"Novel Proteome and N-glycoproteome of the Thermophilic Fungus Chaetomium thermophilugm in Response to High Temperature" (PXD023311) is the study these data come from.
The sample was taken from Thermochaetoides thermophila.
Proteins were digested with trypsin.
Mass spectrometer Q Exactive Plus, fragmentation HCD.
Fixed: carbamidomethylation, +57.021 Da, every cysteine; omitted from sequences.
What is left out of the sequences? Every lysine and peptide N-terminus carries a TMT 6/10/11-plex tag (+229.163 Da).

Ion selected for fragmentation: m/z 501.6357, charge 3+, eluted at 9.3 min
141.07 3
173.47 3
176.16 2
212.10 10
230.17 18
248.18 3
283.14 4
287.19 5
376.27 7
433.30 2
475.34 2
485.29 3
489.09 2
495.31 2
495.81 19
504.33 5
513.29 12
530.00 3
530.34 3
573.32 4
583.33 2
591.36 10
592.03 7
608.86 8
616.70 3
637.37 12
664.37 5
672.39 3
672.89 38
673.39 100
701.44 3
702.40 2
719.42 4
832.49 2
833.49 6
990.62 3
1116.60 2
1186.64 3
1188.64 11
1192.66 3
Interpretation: GPEPCKK
ID confidence: likely
Labelled peaks: y1 (376.27), y4 (990.62), y4^2 (495.81), y6^2 (608.86), b1 (287.19), b3 (513.29), a3 (485.29), cleaved tag (230.17)